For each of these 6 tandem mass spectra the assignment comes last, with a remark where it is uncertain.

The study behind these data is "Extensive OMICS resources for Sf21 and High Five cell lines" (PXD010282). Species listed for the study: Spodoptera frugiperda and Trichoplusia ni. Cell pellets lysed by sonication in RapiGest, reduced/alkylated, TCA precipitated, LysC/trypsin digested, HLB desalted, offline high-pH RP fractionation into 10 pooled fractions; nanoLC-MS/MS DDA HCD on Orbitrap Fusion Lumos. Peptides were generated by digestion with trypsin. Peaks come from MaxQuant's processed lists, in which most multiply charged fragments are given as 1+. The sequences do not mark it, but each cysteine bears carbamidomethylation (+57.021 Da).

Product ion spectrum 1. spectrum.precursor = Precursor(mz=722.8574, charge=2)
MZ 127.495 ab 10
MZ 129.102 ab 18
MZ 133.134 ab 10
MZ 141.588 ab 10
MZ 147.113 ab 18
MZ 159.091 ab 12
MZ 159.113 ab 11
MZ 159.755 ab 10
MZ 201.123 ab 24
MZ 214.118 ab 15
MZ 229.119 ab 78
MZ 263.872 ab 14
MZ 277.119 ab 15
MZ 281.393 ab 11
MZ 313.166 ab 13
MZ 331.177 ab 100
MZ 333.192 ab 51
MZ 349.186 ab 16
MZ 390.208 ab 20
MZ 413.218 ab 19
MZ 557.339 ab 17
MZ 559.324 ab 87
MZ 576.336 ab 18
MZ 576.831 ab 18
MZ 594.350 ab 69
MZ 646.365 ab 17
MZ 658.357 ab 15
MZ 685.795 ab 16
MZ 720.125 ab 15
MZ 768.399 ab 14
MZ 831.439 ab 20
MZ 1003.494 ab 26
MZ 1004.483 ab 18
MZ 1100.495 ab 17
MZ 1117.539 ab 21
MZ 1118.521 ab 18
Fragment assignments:
mz,ion
129.10,y1-H2O
147.11,y1
159.09,immonium W
201.12,a2
229.12,b2
331.18,y2-H2O
349.19,y2
413.22,int. PLW(ox)
559.32,y4
646.37,y5
831.44,y7
1003.49,y9
1100.50,y10-NH3
1117.54,y10
Candidate sequences:
  IDVNGDNASPLW(ox)K (confidence 0.70)
  IDVNGDNASP(ox)LWK (confidence 0.05)
  something unlisted (confidence 0.25)
Neutral mass: 1443.700 Da

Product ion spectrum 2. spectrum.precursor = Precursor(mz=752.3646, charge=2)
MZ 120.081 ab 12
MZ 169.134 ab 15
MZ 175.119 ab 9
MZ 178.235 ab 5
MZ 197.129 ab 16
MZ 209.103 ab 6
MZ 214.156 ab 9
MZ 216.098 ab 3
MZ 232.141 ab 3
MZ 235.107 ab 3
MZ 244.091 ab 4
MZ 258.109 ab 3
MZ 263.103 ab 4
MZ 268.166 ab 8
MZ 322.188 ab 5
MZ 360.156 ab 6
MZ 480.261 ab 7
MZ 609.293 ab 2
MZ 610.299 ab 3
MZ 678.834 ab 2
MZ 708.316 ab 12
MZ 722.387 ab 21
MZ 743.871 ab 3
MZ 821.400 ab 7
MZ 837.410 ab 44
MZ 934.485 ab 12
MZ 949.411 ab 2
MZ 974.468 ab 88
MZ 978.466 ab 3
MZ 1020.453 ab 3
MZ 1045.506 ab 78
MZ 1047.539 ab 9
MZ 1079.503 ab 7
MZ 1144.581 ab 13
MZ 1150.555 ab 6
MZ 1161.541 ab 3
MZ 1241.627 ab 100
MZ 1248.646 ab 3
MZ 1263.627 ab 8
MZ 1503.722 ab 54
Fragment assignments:
mz,ion
120.08,immonium F
169.13,int. PV-CO
175.12,y1
197.13,int. PV
209.10,int. AH
235.11,a2
263.10,b2
268.17,int. PVA
322.19,y2
360.16,b3
480.26,y4
609.29,y5
678.83,y12^2
722.39,y6
837.41,y7
974.47,y8
1045.51,y9
1144.58,y10
1241.63,y11
1503.72,parent
Candidate sequences:
  FDPVAHDLEASFR (confidence 0.99)
Neutral mass: 1502.715 Da

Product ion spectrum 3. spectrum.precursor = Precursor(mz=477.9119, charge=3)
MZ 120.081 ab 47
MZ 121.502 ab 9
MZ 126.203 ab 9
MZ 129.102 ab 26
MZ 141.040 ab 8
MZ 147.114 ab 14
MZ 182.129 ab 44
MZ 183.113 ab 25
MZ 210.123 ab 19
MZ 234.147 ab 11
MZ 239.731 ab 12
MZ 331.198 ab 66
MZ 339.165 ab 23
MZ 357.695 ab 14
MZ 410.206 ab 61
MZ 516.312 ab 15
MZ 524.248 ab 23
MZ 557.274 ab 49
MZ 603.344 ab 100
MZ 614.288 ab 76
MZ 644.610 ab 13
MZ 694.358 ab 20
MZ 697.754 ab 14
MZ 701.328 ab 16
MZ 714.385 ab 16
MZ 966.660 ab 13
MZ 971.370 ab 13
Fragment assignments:
mz,ion
120.08,immonium F
129.10,y1-H2O
147.11,y1
210.12,b2-H2O
234.15,y2
331.20,y3
339.17,b3-H2O
357.70,y7-NH3^2
410.21,b4-H2O
516.31,y5
557.27,b5-H2O
603.34,y6
614.29,b6-H2O
701.33,b7
714.39,y7-NH3
Candidate sequences:
  QVEAFGS(-h2o)QSGKPSK (confidence 0.70)
  QVE(-h2o)AFGSQSGKPSK (confidence 0.15)
  something unlisted (confidence 0.15)
Protein: Peptidyl-prolyl cis-trans isomerase (LOC113500627, A0A7E5WAQ5)
Organism: Trichoplusia ni
Neutral mass: 1430.714 Da

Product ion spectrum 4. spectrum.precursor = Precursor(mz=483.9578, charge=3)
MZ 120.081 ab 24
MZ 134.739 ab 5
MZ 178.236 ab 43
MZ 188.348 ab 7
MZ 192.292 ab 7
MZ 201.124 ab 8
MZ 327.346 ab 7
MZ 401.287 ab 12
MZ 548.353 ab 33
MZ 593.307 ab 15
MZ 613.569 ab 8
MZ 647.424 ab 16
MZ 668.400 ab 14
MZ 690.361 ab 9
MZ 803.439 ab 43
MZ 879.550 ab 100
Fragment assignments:
mz,ion
120.08,immonium F
401.29,y3
548.35,y4
593.31,b5
647.42,y5
690.36,b6
803.44,b7
Candidate sequences:
  (pyro)-EVPREPLVFIIR (confidence 0.35)
  something unlisted (confidence 0.65)
Neutral mass: 1448.852 Da

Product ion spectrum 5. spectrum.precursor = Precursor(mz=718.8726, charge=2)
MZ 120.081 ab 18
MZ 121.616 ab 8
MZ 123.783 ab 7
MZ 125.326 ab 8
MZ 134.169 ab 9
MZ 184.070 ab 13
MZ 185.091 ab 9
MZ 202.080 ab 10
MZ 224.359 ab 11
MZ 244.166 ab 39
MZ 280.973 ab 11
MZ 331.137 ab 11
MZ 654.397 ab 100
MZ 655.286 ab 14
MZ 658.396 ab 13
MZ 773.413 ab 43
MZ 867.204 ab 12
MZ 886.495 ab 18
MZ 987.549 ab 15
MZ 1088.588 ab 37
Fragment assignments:
mz,ion
120.08,immonium F
184.07,b2-H2O
202.08,b2
244.17,y2
331.14,b3-H2O
658.40,y6
773.41,y7
886.50,y8
987.55,y9
1088.59,y10
Candidate sequences:
  NSFTTLN(deam)NTAKPK (confidence 0.90)
  NSFTTLNN(deam)TAKPK (confidence 0.05)
Neutral mass: 1435.731 Da

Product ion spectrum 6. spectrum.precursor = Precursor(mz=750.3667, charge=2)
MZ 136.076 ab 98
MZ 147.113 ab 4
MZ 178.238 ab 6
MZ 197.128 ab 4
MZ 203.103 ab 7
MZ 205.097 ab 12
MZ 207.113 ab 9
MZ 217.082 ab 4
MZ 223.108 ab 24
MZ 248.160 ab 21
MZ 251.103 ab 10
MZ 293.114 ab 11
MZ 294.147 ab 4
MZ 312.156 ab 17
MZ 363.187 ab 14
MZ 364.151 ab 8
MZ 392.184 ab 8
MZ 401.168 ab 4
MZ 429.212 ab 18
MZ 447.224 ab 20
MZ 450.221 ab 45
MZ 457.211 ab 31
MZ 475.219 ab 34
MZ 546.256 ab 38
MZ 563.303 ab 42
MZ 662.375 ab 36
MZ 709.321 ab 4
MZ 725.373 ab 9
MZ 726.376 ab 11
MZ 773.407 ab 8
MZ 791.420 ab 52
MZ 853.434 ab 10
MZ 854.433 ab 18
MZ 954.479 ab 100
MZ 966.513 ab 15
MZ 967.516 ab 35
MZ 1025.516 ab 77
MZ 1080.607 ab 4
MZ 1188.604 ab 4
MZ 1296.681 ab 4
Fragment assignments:
mz,ion
136.08,immonium Y
147.11,y1
197.13,a2
207.11,b2-H2O
217.08,int. DT
223.11,int. SY-CO
248.16,y2
251.10,int. SY
293.11,int. YE
294.15,b3-H2O
312.16,b3
363.19,y3
364.15,int. AYE
392.18,int. YEV
447.22,a4
450.22,y4
457.21,b4-H2O
475.22,b4
546.26,b5
563.30,y5
662.38,y6
709.32,b6
773.41,y7-H2O
791.42,y7
954.48,y8
1025.52,y9
Candidate sequences:
  (pyro)-EISYAYEVLSDTK (confidence 0.75)
  something unlisted (confidence 0.25)
Neutral mass: 1498.719 Da